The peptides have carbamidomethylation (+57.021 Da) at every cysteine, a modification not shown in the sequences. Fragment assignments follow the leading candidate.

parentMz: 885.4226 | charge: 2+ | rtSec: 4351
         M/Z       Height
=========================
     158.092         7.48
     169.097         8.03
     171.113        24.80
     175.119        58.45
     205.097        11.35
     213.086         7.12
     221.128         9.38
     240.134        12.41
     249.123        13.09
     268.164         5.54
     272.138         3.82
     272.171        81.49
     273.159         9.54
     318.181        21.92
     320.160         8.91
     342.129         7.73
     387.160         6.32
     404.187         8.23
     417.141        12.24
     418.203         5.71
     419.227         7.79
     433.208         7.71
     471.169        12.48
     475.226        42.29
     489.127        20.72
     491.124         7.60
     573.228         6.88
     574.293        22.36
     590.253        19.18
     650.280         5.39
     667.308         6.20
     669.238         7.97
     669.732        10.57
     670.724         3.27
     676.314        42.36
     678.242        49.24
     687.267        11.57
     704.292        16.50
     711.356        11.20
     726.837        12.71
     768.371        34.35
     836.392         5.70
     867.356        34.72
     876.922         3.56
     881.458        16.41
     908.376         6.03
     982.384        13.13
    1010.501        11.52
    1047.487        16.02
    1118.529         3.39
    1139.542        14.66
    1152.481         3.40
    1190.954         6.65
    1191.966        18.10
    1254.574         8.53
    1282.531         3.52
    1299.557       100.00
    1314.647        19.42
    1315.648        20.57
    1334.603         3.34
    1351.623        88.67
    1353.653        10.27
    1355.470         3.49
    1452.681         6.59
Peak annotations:
175.119 y_1+ +R
418.203 y_3+ +NE
574.293 y_5+ +GV
711.356 y_6+ +H
768.371 y_7+ +G
881.458 y_8+ +I
1010.501 y_9+ +E
1139.542 y_10+ +E
1254.574 y_11+ +D
1351.623 y_12+ +P
676.314 y_12++
1452.681 y_13+ +T
726.837 y_13++
171.113 b_2+ +VA
318.181 b_3+ +F
419.227 b_4+ +T
158.092 y_1-NH3+
1334.603 y_12-NH3+
667.308 y_12-H2O++
320.160 internal AFT
342.129 internal PDE
471.169 internal PDEE
Peptide matches:
  VAFTPDEEIGHGVNER, secure, 98%
Mods: none | Molecular formula: C76H116N22O27 | Calculated monoisotopic mass: 1768.8380 Da | Precursor mass error: -4.2 ppm | Matched intensity: 39% | Cleavages seen: 12 of 15 | Taxon: Ruegeria pomeroyi | Residues the ladder does not order: V1-A2, G12-V13, N14-E15
Probably co-isolated: LTPAAPVAPGGTCLESAR/2 at m/z 884.45, with y_7+ 836.392, y_10+ 1047.487, y_11+ 1118.529, y_13+ 1314.647

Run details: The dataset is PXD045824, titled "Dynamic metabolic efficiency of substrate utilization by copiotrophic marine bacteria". Species in the dataset: Alteromonas macleodii and Ruegeria pomeroyi DSS-3. The sample: strain: DSS-3; material: cells; medium: acetate. Digestion protease: trypsin. MS/MS acquired on Orbitrap Fusion.